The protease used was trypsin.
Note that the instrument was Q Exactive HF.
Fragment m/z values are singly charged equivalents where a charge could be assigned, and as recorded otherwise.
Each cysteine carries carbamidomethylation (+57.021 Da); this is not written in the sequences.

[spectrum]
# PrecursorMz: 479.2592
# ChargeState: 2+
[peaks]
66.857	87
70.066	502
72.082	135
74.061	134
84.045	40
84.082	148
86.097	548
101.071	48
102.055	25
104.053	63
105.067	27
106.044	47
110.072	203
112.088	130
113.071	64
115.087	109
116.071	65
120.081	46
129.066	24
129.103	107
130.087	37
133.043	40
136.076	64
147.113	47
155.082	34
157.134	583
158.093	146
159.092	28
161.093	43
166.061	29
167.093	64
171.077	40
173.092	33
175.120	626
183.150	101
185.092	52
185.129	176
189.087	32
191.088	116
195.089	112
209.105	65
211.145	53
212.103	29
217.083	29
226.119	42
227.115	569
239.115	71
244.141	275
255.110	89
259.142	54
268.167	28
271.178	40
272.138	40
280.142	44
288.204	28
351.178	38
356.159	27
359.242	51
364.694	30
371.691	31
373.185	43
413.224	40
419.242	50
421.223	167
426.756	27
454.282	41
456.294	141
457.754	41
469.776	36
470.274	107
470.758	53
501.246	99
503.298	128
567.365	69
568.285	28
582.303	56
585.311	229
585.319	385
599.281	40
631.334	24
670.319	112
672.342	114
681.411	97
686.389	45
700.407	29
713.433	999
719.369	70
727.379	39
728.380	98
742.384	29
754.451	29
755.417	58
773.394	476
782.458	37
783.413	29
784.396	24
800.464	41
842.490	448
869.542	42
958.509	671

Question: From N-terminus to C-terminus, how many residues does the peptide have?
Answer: Number of residues: 8.

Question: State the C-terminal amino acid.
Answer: That is arginine (R).

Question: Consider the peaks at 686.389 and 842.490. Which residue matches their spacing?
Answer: Taking the difference yields 156.101, in agreement with arginine (R), residue mass 156.101.

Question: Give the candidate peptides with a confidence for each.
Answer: DRTPEAIR
Estimated probability: 99%
Alternatives: none

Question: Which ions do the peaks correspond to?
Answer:
* 70.07 = Imm-P
* 74.06 = Imm-T
* 84.05 = Imm-E-H2O
* 86.10 = Imm-L/I
* 102.06 = Imm-E
* 112.09 = Imm-R-NH3
* 158.09 = y1-NH3
* 175.12 = y1
* 244.14 = a2
* 255.11 = b2-NH3
* 271.18 = y2-NH3
* 272.14 = b2
* 288.20 = y2
* 356.16 = b3-NH3
* 359.24 = y3
* 373.19 = b3
* 470.27 = y4-H2O
* 599.28 = b5
* 670.32 = b6
* 686.39 = y6
* 842.49 = y7